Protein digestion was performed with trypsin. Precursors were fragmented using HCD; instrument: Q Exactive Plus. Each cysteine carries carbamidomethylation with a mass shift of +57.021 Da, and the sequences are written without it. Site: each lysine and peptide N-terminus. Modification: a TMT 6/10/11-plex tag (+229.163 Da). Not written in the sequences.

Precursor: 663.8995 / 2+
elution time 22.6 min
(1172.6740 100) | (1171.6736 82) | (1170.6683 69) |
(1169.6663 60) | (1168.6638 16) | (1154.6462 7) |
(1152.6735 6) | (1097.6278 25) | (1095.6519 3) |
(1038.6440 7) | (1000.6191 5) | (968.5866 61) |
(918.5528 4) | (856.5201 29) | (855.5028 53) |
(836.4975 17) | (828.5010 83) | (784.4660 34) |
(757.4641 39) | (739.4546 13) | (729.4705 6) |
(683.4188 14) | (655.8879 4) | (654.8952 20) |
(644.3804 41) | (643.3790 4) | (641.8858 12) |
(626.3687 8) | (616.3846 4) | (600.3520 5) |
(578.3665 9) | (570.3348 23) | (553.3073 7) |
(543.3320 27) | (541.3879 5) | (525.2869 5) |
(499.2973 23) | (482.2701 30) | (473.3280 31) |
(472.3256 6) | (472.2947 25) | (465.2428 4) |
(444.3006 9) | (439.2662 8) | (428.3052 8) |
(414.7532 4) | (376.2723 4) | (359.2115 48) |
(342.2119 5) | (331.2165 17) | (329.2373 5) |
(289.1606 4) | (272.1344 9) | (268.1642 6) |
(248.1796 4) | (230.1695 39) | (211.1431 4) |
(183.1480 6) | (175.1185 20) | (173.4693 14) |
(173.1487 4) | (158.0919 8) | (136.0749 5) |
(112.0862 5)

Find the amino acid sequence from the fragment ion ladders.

Precursor: m/z 663.8995; charge: 2+; neutral mass: 1325.784 Da.

With water plus a proton (19.018) as the starting point, the y ladder from the C-terminus reads:
y1 175.1185: +156.1007 = R
y(n) 289.1606: +114.0421 = possibly N, or G + G
y(n) 499.2973: +210.1367 = maybe L/I + P; order not shown
y(n) 570.3348: +71.0375 = A
y(n) 683.4188: +113.0840 = L/I
y(n) 784.4660: +101.0472 = T
y(n) 855.5028: +71.0368 = A
y(n) 968.5866: +113.0838 = L/I
From the last y ion to the intact peptide (MH+): 358.21 = E with the terminal +229.16

b ladder as read from the N-terminus, with a proton (1.007) as the base:
b1 359.2115: +358.2042 = E with the terminal +229.16
b2 472.2947: +113.0832 = L/I
b3 543.3320: +71.0373 = A
b4 644.3804: +101.0484 = T
b5 757.4641: +113.0837 = L/I
b6 828.5010: +71.0369 = A
b8 1038.6440: +210.1430 = maybe L/I + P; order not shown
b9 1095.6519: +57.0079 = G
b10 1152.6735: +57.0216 = G
Mass difference, last b ion to MH+ minus H2O: 156.11 = R

That gives ELATLA{210.1430}GGR; these steps do not settle the rest. Each L may be isoleucine.

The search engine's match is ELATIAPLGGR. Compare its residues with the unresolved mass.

210.1430 = PL (calculated 210.137)
Total: 1325.787 Da calculated, 1325.784 Da from the precursor.

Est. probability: 99%
Identified fragments: 175.1185 -> y1 +R | 289.1606 -> y3 +GG | 499.2973 -> y5 +PL | 570.3348 -> y6 +A | 683.4188 -> y7 +I | 342.2119 -> y7^2 | 784.4660 -> y8 +T | 855.5028 -> y9 +A | 968.5866 -> y10 +L | 359.2115 -> b1 +E | 472.2947 -> b2 +L | 543.3320 -> b3 +A | 644.3804 -> b4 +T | 757.4641 -> b5 +I | 828.5010 -> b6 +A | 1038.6440 -> b8 +PL | 1095.6519 -> b9 +G | 1152.6735 -> b10 +G | 158.0919 -> y1-NH3 | 272.1344 -> y3-NH3 | 482.2701 -> y5-NH3 | 553.3073 -> y6-NH3 | 626.3687 -> b4-H2O | 739.4546 -> b5-H2O | 331.2165 -> a1 | 444.3006 -> a2 | 616.3846 -> a4 | 729.4705 -> a5 | 654.8952 -> precursor-H2O^2 | 183.1480 -> int. PL-CO | 211.1431 -> int. PL | 268.1642 -> int. PLG | 112.0862 -> imm. R-NH3 | 230.1695 -> intact tag